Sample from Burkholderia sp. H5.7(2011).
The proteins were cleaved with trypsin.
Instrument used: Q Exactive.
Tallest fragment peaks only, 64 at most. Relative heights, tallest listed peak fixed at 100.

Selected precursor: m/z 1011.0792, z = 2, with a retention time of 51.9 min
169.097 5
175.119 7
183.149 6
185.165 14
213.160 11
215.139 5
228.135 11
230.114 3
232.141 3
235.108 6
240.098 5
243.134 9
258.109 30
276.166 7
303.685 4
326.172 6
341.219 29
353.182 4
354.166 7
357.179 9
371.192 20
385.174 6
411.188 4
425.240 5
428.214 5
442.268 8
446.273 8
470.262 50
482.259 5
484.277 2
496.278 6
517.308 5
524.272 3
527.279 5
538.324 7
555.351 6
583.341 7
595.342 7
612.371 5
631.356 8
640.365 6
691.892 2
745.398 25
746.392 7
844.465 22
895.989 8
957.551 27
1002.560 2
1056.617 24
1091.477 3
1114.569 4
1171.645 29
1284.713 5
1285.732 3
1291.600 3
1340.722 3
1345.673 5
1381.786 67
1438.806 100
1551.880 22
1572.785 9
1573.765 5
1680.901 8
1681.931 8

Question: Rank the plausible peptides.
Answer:
  IVRDVGPVDILVNNAGITR | very strong, 99%

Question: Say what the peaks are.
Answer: 1438.806 is y14 | 1381.786 is y13 | 957.551 is y9 | 745.398 is y7 | 844.465 is y8 | 185.165 is a2 | 213.160 is b2 | 895.989 is y17-H2O^2+ | 446.273 is y4 | 631.356 is y6 | 175.119 is y1 | 276.166 is y2 | 538.324 is internal PVDIL | 425.240 is internal PVDI | 1284.713 is y12 | 215.139 is internal IT | 517.308 is y5 | 1002.560 is parent-NH3^2+

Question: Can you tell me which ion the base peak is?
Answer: m/z 1438.806 represents y14, namely the last 14 residues (GPVDILVNNAGITR), charge 1+.

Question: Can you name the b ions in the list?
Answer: b2.